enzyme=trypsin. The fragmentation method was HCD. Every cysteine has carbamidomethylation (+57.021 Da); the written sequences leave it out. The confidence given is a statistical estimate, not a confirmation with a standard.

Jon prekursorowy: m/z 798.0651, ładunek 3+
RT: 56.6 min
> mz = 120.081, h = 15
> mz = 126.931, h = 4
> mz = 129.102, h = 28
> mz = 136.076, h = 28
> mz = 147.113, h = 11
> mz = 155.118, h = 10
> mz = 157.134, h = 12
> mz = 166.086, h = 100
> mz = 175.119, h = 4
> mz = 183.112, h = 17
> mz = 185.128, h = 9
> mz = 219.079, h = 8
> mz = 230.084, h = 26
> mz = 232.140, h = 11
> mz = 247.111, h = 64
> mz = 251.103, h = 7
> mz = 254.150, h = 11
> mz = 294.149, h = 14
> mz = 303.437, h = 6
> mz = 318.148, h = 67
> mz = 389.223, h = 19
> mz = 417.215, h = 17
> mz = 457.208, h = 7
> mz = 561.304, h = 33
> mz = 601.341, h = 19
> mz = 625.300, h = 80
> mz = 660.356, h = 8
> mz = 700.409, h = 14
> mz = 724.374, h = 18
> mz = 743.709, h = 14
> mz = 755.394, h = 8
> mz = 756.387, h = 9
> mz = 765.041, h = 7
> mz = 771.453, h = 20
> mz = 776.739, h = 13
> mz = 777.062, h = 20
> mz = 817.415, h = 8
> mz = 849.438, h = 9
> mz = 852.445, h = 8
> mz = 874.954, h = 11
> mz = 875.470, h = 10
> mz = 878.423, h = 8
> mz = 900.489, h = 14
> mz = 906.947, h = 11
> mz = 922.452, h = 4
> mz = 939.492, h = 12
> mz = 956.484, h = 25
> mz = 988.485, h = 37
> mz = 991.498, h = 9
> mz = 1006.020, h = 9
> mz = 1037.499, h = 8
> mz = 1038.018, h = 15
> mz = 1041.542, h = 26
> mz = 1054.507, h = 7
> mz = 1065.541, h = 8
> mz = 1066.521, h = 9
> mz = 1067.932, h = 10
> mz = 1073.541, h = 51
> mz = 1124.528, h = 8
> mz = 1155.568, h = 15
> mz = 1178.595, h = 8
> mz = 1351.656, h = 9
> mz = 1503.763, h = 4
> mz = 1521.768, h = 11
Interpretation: VM[Oxidation]AVYDSVKDITDSKVPAYM[Oxidation]K
How sure: firm
Next best: none in contention
Explained intensity: 61%
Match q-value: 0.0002
Measured neutral mass: 2391.173 Da
Order taken from the database: S7-V8, K9-D10, S14-K15, P17-A18
Peak identities: 129.102 = y1-H2O | 136.076 = immonium Y | 147.113 = y1 | 183.112 = b2-CH4SO | 219.079 = int. M[Oxidation]A | 247.111 = b2 | 254.150 = b3-CH4SO | 294.149 = y2 | 318.148 = b3 | 389.223 = a4 | 417.215 = b4 | 457.208 = y3 | 561.304 = y5-CH4SO | 625.300 = y5 | 724.374 = y6 | 756.387 = y13²⁺ | 765.041 = y20³⁺ | 849.438 = y15²⁺ | 874.954 = y16-CH4SO²⁺ | 906.947 = y16²⁺ | 939.492 = y8 | 956.484 = y17-CH4SO²⁺ | 988.485 = y17²⁺ | 991.498 = b9-H2O | 1006.020 = y18-CH4SO²⁺ | 1037.499 = y9-NH3 | 1038.018 = y18²⁺ | 1041.542 = y19-CH4SO²⁺ | 1054.507 = y9 | 1073.541 = y19²⁺ | 1124.528 = b10 | 1155.568 = y10